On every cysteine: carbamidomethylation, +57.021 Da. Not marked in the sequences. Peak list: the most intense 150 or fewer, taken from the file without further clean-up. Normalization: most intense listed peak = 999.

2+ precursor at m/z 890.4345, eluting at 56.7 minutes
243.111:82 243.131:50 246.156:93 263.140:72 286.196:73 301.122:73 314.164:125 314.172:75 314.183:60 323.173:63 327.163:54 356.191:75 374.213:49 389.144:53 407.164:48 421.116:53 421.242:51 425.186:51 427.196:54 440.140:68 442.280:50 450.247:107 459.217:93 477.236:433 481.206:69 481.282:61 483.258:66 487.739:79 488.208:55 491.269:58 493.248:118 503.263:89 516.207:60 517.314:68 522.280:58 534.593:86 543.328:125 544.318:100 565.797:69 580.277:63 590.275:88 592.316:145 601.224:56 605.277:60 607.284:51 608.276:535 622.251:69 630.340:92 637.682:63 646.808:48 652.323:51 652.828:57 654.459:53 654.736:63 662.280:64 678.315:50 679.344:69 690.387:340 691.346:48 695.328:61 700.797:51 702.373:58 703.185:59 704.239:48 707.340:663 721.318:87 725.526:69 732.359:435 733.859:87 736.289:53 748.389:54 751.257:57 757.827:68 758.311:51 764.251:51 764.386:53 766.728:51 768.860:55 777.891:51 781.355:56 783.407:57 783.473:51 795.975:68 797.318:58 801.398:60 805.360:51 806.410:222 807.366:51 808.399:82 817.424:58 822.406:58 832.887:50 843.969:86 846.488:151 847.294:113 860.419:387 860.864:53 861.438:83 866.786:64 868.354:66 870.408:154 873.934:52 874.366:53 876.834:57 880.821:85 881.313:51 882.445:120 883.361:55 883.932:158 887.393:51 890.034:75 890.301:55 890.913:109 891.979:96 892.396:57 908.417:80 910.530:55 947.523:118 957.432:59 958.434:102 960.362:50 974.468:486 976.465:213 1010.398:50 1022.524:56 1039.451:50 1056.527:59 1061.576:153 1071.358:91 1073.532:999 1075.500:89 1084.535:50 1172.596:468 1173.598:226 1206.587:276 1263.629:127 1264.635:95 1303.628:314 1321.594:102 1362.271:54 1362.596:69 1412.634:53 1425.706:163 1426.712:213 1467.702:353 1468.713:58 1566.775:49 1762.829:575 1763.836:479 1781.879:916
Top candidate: DVVYMVVNQQTEQAR [very high]
Mods: none
Molecular formula: C75H122N22O26S
Precursor error: -4.3 ppm
Matched intensity: 36%
Observed mass: 1778.854 Da
What each peak is: 246.156 [y2], 314.172 [b3], 374.213 [y3], 459.217 [b4-H2O], 477.236 [b4], 487.739 [y8²⁺], 493.248 [int VVYM], 503.263 [y4], 580.277 [a5], 590.275 [b5-H2O], 608.276 [b5], 652.323 [y11²⁺], 652.828 [y11²⁺ 13C], 679.344 [a6], 707.340 [b6], 732.359 [y6], 733.859 [y12²⁺], 783.407 [y13²⁺], 806.410 [b7], 860.419 [y7], 957.432 [y8-NH3], 974.468 [y8], 1056.527 [y9-NH3], 1073.532 [y9], 1172.596 [y10], 1173.598 [y10 13C], 1303.628 [y11]

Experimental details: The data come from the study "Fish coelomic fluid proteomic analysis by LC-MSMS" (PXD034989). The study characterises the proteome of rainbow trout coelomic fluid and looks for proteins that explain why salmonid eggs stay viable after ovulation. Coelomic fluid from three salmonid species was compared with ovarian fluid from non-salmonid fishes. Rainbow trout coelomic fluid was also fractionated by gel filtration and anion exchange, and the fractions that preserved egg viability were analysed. The digesting enzyme was trypsin. Mass spectrometer used: timsTOF Pro.